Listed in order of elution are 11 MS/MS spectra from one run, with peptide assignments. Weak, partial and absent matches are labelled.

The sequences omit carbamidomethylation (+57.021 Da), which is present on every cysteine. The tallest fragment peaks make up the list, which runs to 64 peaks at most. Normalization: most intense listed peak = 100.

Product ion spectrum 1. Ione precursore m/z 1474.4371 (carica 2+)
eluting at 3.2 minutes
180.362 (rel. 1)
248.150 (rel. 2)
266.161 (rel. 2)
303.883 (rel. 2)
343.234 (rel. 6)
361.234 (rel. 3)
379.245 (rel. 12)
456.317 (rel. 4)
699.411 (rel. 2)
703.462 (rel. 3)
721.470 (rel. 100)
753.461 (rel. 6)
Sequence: unidentified

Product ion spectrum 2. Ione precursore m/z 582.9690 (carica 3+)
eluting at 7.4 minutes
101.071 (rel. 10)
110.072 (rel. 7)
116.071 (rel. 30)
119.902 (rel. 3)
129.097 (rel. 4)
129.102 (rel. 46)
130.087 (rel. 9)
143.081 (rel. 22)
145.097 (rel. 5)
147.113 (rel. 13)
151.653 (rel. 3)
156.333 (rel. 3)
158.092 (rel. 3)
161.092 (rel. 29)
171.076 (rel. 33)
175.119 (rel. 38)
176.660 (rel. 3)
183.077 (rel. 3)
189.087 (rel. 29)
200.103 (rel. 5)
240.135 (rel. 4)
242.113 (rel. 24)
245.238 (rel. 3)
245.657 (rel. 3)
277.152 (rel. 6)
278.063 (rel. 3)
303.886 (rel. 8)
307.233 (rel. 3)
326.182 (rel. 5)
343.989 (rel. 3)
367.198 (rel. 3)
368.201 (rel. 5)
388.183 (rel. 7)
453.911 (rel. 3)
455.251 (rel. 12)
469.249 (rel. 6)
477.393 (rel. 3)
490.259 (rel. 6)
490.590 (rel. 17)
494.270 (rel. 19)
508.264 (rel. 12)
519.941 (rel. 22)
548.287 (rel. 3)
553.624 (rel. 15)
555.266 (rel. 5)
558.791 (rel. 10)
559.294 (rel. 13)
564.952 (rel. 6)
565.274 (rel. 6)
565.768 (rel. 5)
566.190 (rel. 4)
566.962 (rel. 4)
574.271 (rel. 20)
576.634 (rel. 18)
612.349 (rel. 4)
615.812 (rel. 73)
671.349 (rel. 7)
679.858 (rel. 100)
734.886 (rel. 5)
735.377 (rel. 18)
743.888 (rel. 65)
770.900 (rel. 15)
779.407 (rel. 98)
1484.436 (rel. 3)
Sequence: unknown

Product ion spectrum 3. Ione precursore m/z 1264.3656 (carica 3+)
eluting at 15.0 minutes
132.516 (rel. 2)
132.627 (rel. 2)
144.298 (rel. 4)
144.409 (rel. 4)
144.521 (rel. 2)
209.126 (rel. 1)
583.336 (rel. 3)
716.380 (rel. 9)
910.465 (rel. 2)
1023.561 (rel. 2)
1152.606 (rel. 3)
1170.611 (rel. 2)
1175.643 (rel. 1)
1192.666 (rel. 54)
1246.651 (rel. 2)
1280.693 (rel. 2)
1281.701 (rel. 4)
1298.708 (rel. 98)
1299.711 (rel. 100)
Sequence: no reliable match

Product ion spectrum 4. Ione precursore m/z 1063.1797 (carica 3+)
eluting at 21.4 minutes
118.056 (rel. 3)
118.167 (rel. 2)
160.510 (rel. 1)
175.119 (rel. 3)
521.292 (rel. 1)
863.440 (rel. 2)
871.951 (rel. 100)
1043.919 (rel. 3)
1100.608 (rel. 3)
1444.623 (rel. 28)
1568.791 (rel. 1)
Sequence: no confident match

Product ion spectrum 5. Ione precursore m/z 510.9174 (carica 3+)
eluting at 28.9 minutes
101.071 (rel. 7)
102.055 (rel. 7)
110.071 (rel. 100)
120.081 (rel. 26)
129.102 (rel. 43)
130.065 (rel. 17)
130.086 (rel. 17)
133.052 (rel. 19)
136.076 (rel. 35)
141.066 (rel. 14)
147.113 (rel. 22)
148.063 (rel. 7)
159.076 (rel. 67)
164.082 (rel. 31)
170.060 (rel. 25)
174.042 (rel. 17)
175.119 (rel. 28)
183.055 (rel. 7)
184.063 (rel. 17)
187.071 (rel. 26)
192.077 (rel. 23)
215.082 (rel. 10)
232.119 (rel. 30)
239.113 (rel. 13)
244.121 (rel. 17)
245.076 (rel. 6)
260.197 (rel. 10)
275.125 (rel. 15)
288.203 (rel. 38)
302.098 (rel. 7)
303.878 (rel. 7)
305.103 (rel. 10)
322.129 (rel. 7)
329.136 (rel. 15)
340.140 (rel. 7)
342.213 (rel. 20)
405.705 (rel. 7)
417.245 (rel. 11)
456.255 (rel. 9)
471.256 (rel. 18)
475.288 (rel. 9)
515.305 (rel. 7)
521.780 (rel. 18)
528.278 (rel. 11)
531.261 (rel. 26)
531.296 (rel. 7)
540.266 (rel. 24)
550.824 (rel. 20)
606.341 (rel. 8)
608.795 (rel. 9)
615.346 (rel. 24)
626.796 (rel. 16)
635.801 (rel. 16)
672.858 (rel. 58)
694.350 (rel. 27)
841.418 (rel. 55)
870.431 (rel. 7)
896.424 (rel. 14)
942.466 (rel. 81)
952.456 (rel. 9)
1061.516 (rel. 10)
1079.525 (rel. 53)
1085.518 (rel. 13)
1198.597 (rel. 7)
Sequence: unknown

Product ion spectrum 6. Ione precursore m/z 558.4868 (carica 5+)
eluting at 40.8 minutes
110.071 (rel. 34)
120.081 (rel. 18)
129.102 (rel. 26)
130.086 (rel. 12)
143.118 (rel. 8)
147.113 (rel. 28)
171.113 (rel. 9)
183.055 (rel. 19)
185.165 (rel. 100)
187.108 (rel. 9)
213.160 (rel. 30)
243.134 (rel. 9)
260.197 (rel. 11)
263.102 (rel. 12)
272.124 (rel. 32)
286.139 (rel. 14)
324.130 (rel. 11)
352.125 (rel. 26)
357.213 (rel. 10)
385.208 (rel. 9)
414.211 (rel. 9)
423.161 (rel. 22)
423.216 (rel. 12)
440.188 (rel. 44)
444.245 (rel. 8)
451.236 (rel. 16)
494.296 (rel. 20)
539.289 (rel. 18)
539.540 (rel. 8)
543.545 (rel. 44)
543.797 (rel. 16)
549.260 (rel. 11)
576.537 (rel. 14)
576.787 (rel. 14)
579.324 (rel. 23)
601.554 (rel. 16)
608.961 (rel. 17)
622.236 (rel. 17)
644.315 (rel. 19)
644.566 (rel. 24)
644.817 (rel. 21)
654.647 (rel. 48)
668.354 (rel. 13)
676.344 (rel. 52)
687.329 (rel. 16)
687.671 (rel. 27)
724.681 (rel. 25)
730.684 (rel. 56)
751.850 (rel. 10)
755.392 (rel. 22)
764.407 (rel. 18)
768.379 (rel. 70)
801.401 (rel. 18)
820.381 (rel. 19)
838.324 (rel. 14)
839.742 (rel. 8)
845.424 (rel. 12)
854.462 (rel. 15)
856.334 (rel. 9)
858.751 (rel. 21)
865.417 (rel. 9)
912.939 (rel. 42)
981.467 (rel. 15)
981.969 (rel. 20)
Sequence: not identified

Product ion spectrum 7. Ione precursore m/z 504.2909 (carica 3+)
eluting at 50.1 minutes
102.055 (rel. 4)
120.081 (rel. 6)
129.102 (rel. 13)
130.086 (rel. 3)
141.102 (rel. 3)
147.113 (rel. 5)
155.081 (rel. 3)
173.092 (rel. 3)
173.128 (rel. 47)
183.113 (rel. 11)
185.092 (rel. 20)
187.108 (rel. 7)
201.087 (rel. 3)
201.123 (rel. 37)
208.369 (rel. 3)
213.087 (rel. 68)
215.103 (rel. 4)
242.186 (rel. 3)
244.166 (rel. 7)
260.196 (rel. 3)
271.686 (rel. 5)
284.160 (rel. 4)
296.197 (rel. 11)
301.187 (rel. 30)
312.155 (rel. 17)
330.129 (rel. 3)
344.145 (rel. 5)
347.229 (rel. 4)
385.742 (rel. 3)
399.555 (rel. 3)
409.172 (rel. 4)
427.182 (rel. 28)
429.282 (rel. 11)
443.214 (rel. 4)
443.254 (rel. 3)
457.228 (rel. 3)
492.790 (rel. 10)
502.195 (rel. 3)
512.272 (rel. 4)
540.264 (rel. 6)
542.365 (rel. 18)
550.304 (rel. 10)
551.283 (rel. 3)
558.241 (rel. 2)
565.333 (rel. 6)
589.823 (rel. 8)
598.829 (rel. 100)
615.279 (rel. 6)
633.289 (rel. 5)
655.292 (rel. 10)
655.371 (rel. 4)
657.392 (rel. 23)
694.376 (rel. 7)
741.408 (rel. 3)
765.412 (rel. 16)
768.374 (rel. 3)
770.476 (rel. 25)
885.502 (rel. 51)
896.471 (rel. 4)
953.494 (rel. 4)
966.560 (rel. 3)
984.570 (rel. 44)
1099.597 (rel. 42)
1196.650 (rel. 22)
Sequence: unidentified
Some peaks fit a peptide that may have been co-isolated: ISIPDVDLDLKGPK, 3+, precursor 503.96. Ions: y1 147.113, b2 201.123, y2 244.166, y3 301.187, y4 429.282, y5 542.365, y6 657.392, y7 770.476, y8 885.502, y9 984.570, y10 1099.597, y11 1196.650

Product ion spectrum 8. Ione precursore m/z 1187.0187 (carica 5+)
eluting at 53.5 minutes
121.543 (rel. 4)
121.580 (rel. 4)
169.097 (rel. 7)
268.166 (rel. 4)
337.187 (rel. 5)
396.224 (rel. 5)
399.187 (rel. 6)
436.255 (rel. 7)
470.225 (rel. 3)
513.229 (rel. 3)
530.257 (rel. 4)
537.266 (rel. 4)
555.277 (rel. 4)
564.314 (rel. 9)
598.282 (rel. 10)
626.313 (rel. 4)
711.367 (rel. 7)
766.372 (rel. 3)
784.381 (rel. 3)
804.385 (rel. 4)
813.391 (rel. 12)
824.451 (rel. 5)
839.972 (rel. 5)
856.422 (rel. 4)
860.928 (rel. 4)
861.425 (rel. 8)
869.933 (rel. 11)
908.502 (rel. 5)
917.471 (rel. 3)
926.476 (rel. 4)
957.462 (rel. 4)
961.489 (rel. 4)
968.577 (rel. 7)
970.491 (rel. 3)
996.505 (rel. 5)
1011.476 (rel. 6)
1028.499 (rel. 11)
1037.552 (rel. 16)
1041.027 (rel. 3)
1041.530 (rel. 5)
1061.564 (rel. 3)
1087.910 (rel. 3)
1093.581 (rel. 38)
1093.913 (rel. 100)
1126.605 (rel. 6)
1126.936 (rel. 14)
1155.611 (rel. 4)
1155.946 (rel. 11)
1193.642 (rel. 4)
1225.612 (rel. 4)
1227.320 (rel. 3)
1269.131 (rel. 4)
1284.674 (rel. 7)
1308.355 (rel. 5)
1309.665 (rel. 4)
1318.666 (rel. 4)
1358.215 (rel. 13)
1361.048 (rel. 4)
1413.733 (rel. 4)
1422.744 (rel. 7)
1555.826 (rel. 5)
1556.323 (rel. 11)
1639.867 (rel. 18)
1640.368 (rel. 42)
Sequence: no peptide assigned

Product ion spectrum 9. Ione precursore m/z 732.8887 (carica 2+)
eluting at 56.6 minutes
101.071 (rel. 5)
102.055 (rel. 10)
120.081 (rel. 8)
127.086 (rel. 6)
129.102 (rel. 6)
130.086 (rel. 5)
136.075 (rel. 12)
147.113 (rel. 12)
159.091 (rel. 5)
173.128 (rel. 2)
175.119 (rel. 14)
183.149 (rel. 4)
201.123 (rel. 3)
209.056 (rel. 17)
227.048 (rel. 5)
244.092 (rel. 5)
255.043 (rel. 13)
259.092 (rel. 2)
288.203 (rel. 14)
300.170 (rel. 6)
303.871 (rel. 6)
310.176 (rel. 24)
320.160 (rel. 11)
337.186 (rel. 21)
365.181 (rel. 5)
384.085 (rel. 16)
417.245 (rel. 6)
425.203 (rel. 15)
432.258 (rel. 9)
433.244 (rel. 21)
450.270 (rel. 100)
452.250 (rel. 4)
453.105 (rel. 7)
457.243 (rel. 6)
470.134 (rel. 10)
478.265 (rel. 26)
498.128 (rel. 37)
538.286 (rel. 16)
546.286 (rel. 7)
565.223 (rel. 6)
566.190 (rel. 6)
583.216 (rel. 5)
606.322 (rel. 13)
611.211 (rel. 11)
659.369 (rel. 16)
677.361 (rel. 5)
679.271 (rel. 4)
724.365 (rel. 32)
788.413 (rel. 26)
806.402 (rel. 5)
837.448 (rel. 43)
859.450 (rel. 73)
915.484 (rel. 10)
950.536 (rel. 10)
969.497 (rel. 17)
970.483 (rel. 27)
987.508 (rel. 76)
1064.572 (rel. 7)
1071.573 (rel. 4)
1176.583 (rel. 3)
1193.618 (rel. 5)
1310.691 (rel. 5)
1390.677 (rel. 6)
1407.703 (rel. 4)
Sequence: unidentified

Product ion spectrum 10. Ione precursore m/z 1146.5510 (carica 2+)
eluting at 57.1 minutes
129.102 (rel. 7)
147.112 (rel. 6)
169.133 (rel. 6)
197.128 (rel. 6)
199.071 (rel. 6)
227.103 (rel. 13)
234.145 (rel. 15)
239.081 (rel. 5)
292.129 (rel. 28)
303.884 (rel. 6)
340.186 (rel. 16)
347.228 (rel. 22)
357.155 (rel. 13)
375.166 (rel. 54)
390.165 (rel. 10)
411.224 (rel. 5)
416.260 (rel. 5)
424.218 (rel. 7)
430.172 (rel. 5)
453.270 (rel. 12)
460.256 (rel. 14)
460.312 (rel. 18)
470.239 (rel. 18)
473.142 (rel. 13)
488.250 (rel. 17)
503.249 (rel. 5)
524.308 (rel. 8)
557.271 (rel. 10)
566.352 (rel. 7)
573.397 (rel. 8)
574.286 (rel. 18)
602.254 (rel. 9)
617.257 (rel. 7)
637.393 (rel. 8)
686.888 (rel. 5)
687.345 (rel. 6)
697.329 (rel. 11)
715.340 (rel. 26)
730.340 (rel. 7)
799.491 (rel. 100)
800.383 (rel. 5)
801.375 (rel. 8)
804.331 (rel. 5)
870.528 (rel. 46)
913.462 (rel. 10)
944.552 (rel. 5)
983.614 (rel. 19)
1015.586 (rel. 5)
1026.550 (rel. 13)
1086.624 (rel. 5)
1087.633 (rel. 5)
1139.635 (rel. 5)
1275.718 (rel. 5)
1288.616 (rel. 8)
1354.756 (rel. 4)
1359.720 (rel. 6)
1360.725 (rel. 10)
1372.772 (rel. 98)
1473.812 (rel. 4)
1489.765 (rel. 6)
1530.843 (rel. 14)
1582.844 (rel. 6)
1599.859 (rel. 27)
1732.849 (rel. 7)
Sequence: not identified

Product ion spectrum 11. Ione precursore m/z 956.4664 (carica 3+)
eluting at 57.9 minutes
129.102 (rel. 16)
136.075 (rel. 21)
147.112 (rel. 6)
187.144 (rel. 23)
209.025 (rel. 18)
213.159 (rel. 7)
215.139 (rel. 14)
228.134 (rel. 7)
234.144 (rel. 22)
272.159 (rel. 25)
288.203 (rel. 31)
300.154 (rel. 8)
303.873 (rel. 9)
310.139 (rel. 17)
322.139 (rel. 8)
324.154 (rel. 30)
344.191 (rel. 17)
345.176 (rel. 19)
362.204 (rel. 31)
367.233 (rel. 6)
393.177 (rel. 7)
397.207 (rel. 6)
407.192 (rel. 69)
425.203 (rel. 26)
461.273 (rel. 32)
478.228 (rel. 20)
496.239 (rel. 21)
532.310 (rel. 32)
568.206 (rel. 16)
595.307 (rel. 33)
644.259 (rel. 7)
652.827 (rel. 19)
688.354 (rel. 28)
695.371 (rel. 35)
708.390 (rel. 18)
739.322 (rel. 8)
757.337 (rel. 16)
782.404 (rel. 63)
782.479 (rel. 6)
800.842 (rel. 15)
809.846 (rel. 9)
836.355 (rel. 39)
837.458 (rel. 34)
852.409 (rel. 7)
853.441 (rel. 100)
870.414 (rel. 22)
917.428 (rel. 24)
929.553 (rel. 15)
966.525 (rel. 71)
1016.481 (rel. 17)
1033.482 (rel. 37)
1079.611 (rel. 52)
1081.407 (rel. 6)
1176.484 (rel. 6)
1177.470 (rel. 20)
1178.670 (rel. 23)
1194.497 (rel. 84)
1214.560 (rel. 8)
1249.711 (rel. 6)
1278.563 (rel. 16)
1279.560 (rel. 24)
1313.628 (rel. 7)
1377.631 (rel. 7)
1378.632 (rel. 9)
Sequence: none found

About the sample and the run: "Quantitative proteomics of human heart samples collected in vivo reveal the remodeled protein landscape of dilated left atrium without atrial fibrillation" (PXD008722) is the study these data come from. The sample originates from Homo sapiens. Digestion: trypsin. Acquired on Q Exactive with HCD.